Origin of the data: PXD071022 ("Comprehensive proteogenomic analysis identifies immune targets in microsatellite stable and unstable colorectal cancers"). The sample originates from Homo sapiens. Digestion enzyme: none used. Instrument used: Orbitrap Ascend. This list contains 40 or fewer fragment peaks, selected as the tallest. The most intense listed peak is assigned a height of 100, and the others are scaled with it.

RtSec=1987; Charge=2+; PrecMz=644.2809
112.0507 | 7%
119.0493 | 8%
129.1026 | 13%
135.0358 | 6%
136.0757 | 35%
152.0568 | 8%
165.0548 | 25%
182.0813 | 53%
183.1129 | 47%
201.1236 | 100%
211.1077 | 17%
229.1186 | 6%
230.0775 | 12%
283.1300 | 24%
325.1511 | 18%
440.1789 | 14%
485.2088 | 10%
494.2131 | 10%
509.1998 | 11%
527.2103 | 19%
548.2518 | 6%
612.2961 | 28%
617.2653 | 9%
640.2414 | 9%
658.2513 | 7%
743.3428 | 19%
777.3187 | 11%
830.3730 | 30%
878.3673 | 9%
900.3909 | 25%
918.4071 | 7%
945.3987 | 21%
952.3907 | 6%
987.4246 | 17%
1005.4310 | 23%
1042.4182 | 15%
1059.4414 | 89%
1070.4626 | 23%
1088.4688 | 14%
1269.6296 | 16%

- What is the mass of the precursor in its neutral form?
  1286.547 Da, which is the difference m/z − 1.00728 multiplied by 2.

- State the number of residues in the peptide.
  Residue count: 11.

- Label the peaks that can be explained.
  Imm-Y at 136.0757, y1 at 182.0813, a2 at 201.1236, b2-H2O at 211.1077, b2 at 229.1186, internal-ND at 230.0775, y2 at 283.1300, b3-H2O at 325.1511, b4-H2O at 440.1789, b9-H2O^2 at 494.2131, b5-H2O at 527.2103, y5 at 612.2961, b6-H2O at 658.2513, y6 at 743.3428, y7 at 830.3730, b8-H2O at 900.3909, b8 at 918.4071, y8 at 945.3987, b9-H2O at 987.4246, b9 at 1005.4310, y9-NH3 at 1042.4182, y9 at 1059.4414, b10-H2O at 1088.4688

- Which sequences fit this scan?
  {"EVNDSMKNSTY": "almost certain, 99%"}

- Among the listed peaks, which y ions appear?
  y1, y2, y5, y6, y7, y8 and y9.